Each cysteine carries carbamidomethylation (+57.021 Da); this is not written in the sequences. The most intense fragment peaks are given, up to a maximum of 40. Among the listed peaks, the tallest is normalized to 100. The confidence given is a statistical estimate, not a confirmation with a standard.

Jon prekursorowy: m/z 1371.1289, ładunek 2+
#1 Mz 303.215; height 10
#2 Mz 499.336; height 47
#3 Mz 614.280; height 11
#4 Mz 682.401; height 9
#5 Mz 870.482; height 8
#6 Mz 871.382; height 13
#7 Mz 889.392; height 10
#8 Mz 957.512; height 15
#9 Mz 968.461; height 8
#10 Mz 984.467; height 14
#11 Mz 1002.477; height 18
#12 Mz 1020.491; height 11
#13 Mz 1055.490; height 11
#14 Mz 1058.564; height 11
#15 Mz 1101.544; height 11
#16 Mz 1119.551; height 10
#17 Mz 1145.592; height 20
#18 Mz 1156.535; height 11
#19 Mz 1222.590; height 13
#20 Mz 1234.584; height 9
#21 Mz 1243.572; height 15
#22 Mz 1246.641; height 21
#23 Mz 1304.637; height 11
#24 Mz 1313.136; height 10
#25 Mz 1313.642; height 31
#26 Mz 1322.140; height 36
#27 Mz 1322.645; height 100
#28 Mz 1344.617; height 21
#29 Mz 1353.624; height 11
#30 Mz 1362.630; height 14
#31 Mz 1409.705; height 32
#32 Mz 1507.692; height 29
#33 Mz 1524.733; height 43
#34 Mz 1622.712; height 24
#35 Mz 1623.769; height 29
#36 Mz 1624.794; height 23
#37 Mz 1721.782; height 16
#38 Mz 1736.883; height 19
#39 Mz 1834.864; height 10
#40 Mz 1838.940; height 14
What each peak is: nothing assigned
Assignment: unknown
Precursor neutral mass: 2740.243 Da

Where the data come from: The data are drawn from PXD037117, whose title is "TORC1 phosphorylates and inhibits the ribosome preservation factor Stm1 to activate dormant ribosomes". The study covers Saccharomyces cerevisiae and Homo sapiens. The sample: extract: phosphopeptides (Fe(III)-IMAC enrichment). The instrument used was Orbitrap Fusion Lumos.